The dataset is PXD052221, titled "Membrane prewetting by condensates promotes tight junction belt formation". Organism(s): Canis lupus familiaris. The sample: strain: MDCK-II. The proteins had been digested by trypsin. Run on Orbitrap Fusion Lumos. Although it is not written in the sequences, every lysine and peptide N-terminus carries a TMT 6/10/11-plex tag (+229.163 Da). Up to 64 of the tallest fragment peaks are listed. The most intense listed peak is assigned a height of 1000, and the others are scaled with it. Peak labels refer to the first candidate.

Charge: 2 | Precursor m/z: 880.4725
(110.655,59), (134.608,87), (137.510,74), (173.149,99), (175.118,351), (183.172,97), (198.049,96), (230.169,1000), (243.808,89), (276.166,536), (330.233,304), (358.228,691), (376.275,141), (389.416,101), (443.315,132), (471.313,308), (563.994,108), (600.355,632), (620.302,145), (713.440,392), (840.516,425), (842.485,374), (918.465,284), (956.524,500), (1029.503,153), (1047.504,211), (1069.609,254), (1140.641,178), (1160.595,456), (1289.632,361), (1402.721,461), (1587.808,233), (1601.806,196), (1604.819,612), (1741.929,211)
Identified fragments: 175.118 -> y1 +R, 276.166 -> y2 +T, 620.302 -> y5 +SQE, 918.465 -> y8 +NLA, 1047.504 -> y9 +E, 1160.595 -> y10 +L, 1289.632 -> y11 +E, 1402.721 -> y12 +L, 358.228 -> b1 +Q, 471.313 -> b2 +L, 600.355 -> b3 +E, 713.440 -> b4 +L, 842.485 -> b5 +E, 956.524 -> b6 +N, 1069.609 -> b7 +L, 1140.641 -> b8 +A, 1029.503 -> y9-H2O, 330.233 -> a1, 443.315 -> a2, 230.169 -> tag ion
Putative peptide: QLELENLASQETR
Probability: 99%
PTMs: only the fixed ones
Molecular formula: C71[13C]4H127N20[15N]O27
Theoretical neutral mass: 1758.9315 Da
Share of listed intensity explained: 75%
Bond coverage: 10 of 12
Protein match: Tyrosine-protein phosphatase non-receptor type (PTPN1, A0A8C0S9Y1)
Residues: 157-169
Organism: Canis lupus
Measured neutral mass: 1758.930 Da